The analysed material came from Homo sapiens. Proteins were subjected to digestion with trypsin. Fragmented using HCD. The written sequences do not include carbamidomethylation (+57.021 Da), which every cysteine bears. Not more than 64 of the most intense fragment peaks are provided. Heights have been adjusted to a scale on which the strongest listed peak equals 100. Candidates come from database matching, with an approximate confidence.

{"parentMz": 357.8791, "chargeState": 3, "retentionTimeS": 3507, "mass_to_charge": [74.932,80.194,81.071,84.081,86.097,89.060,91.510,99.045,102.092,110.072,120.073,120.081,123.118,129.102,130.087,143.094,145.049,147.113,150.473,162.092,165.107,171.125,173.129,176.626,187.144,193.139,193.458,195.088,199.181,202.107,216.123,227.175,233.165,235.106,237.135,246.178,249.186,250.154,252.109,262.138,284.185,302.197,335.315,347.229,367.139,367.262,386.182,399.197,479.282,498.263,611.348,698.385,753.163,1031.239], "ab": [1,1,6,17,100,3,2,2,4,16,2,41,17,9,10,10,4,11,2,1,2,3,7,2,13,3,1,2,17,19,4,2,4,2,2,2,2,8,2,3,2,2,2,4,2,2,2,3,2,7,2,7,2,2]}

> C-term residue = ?
Lysine, i.e. K.

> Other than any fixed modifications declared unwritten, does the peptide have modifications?
Nope.

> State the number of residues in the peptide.
9 amino acid residues.

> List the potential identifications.
#1 ILFSIVHDK (confident, 99%)

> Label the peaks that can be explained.
- imm(K-NH3), 84.081
- imm(L/I), 86.097
- imm(H), 110.072
- imm(F), 120.081
- y1-H2O, 129.102
- y1-NH3, 130.087
- y1, 147.113
- a2, 199.181
- b2, 227.175
- int(FS), 235.106
- int(VH), 237.135
- y2, 262.138
- y3, 399.197
- y4, 498.263
- y5, 611.348
- y6, 698.385

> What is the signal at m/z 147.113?
What appears at m/z 147.113 is y1, namely the last residue (K), charge 1+.